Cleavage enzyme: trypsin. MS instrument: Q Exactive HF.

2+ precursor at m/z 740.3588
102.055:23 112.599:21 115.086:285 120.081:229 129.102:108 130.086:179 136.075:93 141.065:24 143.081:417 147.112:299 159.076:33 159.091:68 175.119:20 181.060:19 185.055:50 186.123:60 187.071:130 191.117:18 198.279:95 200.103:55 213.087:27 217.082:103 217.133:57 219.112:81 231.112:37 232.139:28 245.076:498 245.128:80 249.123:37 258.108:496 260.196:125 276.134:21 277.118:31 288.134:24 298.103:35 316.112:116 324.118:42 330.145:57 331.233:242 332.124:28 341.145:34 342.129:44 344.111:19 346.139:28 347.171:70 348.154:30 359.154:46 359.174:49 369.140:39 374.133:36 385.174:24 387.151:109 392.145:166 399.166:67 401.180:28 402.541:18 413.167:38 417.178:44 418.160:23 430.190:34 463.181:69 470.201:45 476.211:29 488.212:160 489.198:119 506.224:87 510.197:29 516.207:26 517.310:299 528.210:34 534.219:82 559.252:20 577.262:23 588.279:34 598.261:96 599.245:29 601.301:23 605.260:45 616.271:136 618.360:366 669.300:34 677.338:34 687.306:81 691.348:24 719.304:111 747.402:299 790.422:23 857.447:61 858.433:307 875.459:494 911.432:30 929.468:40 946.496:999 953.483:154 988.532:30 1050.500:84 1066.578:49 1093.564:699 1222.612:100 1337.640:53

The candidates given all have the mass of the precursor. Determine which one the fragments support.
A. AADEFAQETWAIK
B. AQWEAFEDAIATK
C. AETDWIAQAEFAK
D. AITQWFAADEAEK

AADEFAQETWAIK, labeled A. b and y ions matched to peaks: 16 for A, 3 for B, 1 for C and 1 for D.

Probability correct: 99%
Fragment ions:
mz,ion
147.112,y1
260.196,y2
331.233,y3
517.310,y4
618.360,y5
747.402,y6
875.459,y7
946.496,y8
1093.564,y9
1222.612,y10
1337.640,y11
143.081,b2
258.108,b3
387.151,b4
534.219,b5
605.260,b6
129.102,y1-H2O
130.086,y1-NH3
857.447,y7-H2O
858.433,y7-NH3
929.468,y8-NH3
369.140,b4-H2O
516.207,b5-H2O
115.086,a2
359.154,a4
506.224,a5
577.262,a6
159.076,int. AD-CO
187.071,int. AD
191.117,int. FA-CO
200.103,int. AQ
217.082,int. DE-CO
219.112,int. FA
245.076,int. DE
249.123,int. EF-CO
277.118,int. EF
288.134,int. TW
298.103,int. ADE-H2O
316.112,int. ADE
330.145,int. EFA-H2O
347.171,int. FAQ
348.154,int. EFA
359.174,int. TWA
374.133,int. DEF-H2O
392.145,int. DEF
399.166,int. ETW-H2O
417.178,int. ETW
430.190,int. AQET
463.181,int. ADEF
476.211,int. EFAQ
488.212,int. ETWA
102.055,imm. E
120.081,imm. F
159.091,imm. W